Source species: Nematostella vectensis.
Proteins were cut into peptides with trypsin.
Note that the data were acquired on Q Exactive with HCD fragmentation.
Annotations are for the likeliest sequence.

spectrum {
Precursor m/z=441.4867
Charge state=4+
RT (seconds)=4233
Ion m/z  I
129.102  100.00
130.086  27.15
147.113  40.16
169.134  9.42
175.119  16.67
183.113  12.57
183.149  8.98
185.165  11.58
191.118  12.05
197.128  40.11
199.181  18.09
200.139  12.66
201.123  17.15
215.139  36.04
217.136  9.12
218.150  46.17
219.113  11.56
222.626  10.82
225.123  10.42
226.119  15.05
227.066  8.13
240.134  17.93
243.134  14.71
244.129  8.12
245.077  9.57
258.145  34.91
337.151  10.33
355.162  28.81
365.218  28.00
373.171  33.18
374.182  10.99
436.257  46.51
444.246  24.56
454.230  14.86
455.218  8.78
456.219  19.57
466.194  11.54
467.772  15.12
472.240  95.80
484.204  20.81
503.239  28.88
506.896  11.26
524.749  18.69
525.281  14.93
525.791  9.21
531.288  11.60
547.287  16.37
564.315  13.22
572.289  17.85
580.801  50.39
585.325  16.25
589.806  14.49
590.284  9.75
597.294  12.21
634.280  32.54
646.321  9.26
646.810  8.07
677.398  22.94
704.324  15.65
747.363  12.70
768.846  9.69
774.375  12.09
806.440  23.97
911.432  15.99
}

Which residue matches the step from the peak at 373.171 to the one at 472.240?
The gap equals 99.069 and corresponds to valine (V), which has a residue mass of 99.068.

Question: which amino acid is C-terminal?
It is lysine (K).

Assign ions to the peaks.
y1+ at 147.113 | y2+ at 218.150 | y3+ at 365.218 | y3++ at 183.113 | y4+ at 436.257 | y5+ at 564.315 | y6+ at 677.398 | y7+ at 806.440 | y8++ at 467.772 | y9++ at 525.281 | y10++ at 589.806 | b2+ at 258.145 | b3+ at 373.171 | b4+ at 472.240 | b5+ at 585.325 | y1-H2O+ at 129.102 | y1-NH3+ at 130.086 | y2-H2O+ at 200.139 | y2-NH3+ at 201.123 | y5-NH3+ at 547.287 | y10-H2O++ at 580.801 | b2-H2O+ at 240.134 | b3-H2O+ at 355.162 | b4-H2O+ at 454.230 | b4-NH3+ at 455.218 | a4+ at 444.246 | internal-AF-CO at 191.118 | internal-LE-CO at 215.139 | internal-AF at 219.113 | internal-LE-H2O at 225.123 | internal-ED-H2O at 227.066 | internal-LE at 243.134 | internal-DK at 244.129 | internal-ED at 245.077

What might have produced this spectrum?
KEDVLEDKELQAFAK
Match confidence: firm, 99%